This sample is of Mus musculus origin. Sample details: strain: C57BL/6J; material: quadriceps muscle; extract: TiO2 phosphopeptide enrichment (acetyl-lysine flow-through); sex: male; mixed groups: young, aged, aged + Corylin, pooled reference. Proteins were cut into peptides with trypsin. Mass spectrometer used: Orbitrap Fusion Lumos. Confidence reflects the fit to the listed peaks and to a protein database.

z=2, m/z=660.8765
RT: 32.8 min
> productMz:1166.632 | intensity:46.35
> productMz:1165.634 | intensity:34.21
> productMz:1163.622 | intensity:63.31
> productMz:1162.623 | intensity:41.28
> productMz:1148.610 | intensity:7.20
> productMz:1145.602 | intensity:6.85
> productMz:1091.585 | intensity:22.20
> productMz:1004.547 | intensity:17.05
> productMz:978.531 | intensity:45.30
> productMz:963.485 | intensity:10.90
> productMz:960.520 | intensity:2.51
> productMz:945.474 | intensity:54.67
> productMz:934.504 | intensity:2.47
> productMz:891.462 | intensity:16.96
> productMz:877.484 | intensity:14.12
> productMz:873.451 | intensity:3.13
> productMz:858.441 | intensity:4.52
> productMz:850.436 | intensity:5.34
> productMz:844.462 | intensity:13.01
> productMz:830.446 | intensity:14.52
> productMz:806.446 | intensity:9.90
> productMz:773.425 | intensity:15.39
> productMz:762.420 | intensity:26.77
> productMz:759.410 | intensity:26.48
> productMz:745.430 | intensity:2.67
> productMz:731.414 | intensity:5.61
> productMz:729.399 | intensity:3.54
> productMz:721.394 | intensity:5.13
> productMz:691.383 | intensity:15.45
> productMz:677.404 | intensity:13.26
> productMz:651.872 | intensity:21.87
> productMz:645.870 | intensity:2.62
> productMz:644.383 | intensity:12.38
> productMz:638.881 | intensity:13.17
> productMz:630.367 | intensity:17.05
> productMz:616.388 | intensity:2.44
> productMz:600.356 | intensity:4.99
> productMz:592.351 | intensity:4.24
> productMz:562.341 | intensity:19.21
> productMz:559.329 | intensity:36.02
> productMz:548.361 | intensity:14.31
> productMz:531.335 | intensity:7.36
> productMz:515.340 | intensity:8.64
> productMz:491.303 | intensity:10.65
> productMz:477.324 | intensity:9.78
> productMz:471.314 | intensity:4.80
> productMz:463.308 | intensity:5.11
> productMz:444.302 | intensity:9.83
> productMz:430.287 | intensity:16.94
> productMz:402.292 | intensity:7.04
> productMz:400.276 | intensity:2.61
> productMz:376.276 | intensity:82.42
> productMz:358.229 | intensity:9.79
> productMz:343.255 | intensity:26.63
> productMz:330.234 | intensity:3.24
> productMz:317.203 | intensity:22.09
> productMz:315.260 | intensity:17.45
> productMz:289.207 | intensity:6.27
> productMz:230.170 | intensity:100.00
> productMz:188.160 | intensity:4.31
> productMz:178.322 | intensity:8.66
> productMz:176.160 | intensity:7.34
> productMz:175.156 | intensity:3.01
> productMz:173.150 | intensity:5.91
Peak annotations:
m/z 376.276: y1
m/z 491.303: y2
m/z 562.341: y3
m/z 691.383: y4
m/z 762.420: y5
m/z 891.462: y6
m/z 1004.547: y7
m/z 317.203: b1
m/z 430.287: b2
m/z 559.329: b3
m/z 630.367: b4
m/z 759.410: b5
m/z 830.446: b6
m/z 945.474: b7
m/z 873.451: y6-H2O
m/z 289.207: a1
m/z 402.292: a2
m/z 531.335: a3
m/z 731.414: a5
m/z 651.872: p-H2O²⁺
m/z 230.170: whole tag
Proposed sequence: (tmt)-SLEAQ(deam)ADK(tmt)
Confidence: 99%
Other candidates: none
Elemental formula: C51[13C]8H99N11[15N]2O20; Calculated mass: 1319.7338 Da; Error: +3.5 ppm; Cleavages seen: 7 of 7; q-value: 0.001; Source protein: Tropomyosin beta chain (Tpm2, P58774); Residues: 206-213; Order not shown by the fragments: none